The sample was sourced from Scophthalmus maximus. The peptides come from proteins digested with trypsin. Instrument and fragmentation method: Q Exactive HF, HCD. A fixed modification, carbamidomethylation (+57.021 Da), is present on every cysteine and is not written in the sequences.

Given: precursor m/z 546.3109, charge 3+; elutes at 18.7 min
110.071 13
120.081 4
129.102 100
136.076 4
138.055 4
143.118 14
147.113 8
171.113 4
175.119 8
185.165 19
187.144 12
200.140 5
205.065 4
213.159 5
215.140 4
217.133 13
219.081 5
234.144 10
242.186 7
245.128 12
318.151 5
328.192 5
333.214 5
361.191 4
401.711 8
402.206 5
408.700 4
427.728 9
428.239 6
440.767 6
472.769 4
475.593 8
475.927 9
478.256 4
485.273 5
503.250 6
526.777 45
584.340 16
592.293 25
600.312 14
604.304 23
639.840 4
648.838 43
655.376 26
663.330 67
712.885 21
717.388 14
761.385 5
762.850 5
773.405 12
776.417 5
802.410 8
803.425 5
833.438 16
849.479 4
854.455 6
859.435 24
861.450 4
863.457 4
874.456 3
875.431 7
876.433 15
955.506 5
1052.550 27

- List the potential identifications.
  VLKPFPTHITQAER (confidence 99%)

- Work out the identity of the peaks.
  526.777 = y9++; 648.838 = y11++; 1052.550 = y9; 604.304 = y5; 712.885 = y12++; 185.165 = a2; 717.388 = y6; 600.312 = y10++; 110.071 = imm(H); 475.927 = y12+++ M+1; 427.728 = y7++; 475.593 = y12+++; 175.119 = y1; 854.455 = y7; 213.159 = b2; 120.081 = imm(F); 478.256 = y8++